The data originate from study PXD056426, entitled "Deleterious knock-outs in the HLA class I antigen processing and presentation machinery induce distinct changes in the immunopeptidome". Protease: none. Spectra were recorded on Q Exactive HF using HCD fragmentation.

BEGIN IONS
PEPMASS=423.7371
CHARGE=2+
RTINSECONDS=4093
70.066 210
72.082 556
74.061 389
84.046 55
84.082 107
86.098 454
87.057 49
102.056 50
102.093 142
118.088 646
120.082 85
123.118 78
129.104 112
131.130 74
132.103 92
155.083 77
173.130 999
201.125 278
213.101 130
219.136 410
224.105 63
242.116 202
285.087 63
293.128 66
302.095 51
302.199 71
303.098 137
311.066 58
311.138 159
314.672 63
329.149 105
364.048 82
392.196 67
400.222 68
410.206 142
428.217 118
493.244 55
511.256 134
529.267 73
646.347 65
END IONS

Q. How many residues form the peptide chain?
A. A total of 9 residues.

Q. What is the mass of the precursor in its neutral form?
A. 845.460 Da = 2 × (m/z − 1.00728).

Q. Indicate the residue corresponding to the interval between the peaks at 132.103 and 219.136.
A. Peak-to-peak difference 87.033; matches serine (S), residue mass 87.032.

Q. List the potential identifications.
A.
* PGSSVVTSL, probability 85%
* SLPGSSVTV, probability 5%

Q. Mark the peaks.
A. 72.082: imm. V, 86.098: imm. L/I, 219.136: y(2), 74.061: imm. T, 201.125: y(2)-H2O, 70.066: imm. P, 242.116: b(3), 311.138: b(4)-H2O, 410.206: b(5)-H2O, 428.217: b(5), 329.149: b(4), 132.103: y(1), 155.083: b(2), 400.222: a(5), 224.105: b(3)-H2O

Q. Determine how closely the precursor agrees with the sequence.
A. theoretical_mz=423.7320; error=+12.0 ppm.

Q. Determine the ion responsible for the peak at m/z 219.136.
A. The ion y(2) gives the peak at m/z 219.136; it corresponds to the last 2 residues (SL), charge 1+.